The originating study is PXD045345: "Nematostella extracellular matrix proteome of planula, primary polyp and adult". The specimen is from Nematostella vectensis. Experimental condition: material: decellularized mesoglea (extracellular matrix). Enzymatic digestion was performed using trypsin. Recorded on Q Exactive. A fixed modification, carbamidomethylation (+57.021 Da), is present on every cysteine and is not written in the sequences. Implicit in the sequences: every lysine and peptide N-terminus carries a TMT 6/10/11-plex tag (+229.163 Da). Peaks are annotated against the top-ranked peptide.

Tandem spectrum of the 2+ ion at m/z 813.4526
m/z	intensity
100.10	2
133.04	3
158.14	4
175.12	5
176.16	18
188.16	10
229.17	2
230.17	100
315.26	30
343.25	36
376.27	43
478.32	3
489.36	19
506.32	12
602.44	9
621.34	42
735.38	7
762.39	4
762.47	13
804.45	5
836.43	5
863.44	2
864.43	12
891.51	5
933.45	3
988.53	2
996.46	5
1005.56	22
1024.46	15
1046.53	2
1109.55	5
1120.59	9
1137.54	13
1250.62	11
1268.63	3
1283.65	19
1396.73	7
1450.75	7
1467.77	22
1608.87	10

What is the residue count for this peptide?
9 amino acid residues.

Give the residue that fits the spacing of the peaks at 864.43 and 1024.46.
Gap: 160.03 | Match: cysteine (C) with carbamidomethylation | Residue mass: 160.03

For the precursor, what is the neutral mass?
With 1.00728 as the proton mass, (m/z − 1.00728) × 2 = 1624.891 Da.

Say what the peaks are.
immonium C(cam) 133.04; cleaved tag 230.17; a1 315.26; b1 343.25; y1 376.27; a2 478.32; y2 489.36; b2 506.32; y3 602.44; b3 621.34; b4 735.38; y4 762.47; prec-H2O^2 804.45; a5 836.43; b5 864.43; y5 891.51; y6-NH3 988.53; a6 996.46; y6 1005.56; b6 1024.46; a7 1109.55; y7 1120.59; b7 1137.54; b8 1250.62; y8 1283.65

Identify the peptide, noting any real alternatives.
1. IYDNECLLK - 0.99

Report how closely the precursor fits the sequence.
The m/z should be 813.4523 in theory, so the error is +0.4 ppm.

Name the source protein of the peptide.
Kazal-like domain-containing protein (NEMVEDRAFT_v1g52972, A7S7C7), residues 219 to 227 (other genes whose proteins hold it: 1).

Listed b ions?
b1, b2, b3, b4, b5, b6, b7 and b8.

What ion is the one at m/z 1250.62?
m/z 1250.62 is assigned as b8, that is, the first 8 residues (IYDNECLL), charge 1+.